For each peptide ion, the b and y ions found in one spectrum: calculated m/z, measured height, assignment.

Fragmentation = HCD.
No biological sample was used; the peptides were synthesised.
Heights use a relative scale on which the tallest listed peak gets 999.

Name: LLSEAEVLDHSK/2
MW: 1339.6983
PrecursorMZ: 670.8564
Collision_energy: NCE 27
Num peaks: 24
147.113 31 y1+
227.175 541 b2+
234.145 87 y2+
314.207 129 b3+
371.204 167 y3+
414.217 3 y7++
443.250 54 b4+
449.735 49 y8++
486.231 179 y4+
554.288 5 b10++
557.772 702 y10++
599.315 272 y5+
614.314 291 y11++
643.330 52 b6+
698.383 242 y6+
742.398 48 b7+
827.426 291 y7+
898.463 386 y8+
970.509 15 b9+
1027.505 174 y9+
1107.568 26 b10+
1114.537 999 y10+
1194.600 14 b11+
1227.622 41 y11+

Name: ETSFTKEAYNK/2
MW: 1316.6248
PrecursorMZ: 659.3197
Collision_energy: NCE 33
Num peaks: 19
147.113 746 y1+
231.098 337 b2+
261.156 694 y2+
318.130 117 b3+
424.219 314 y3+
427.224 100 y7++
495.256 320 y4+
500.759 245 y8++
544.275 999 y9++
586.267 115 b10++
594.798 488 y10++
624.299 503 y5+
752.394 429 y6+
823.383 222 b7+
853.441 799 y7+
894.420 234 b8+
1000.510 290 y8+
1057.484 123 b9+
1087.542 613 y9+

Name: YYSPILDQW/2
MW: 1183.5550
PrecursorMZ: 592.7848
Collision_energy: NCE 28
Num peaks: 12
205.097 999 y1+
327.134 336 b2+
333.156 187 y2+
414.166 262 b3+
448.183 105 y3+
561.267 171 y4+
624.303 326 b5+
737.387 392 b6+
771.404 242 y6+
852.414 135 b7+
858.436 133 y7+
980.472 223 b8+

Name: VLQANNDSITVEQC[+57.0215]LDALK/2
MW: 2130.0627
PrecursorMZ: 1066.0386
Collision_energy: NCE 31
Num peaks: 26
147.113 140 y1+
213.160 324 b2+
260.197 117 y2+
331.234 199 y3+
341.218 547 b3+
412.255 168 b4+
446.261 273 y4+
526.298 53 b5+
559.345 166 y5+
640.341 61 b6+
719.376 358 y6+
755.368 79 b7+
842.400 33 b8+
847.434 276 y7+
955.484 21 b9+
976.477 719 y8+
1056.532 20 b10+
1075.545 343 y9+
1176.593 999 y10+
1289.677 221 y11+
1376.709 308 y12+
1491.736 195 y13+
1605.779 135 y14+
1685.816 14 b15+
1719.822 159 y15+
1790.859 136 y16+

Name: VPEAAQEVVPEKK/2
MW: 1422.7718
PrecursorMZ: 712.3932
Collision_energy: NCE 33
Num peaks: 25
147.113 85 y1+
197.128 169 b2+
275.208 274 y2+
326.171 126 b3+
397.208 94 b4+
404.250 30 y3+
468.245 90 b5+
501.303 989 y4+
514.293 8 y9++
549.811 47 y10++
596.304 66 b6+
600.372 162 y5+
614.333 48 y11++
662.859 999 y12++
699.440 131 y6+
725.346 250 b7+
824.415 316 b8+
828.483 161 y7+
923.483 136 b9+
956.541 184 y8+
1027.578 211 y9+
1098.615 243 y10+
1149.579 11 b11+
1227.658 187 y11+
1324.711 63 y12+

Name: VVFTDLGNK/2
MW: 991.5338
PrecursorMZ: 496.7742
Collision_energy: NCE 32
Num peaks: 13
147.113 26 y1+
199.144 394 b2+
261.156 95 y2+
318.177 204 y3+
324.172 2 y6++
346.213 10 b3+
397.706 23 y7++
431.261 253 y4+
447.260 3 b4+
546.288 182 y5+
647.336 292 y6+
794.404 999 y7+
893.473 121 y8+

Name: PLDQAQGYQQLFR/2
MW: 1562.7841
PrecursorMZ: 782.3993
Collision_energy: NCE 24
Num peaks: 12
175.119 385 y1+
211.144 349 b2+
322.187 323 y2+
326.171 671 b3+
454.230 298 b4+
525.267 461 b5+
563.330 285 y4+
653.325 322 b6+
691.389 231 y5+
911.473 999 y7+
1039.532 831 y8+
1110.569 581 y9+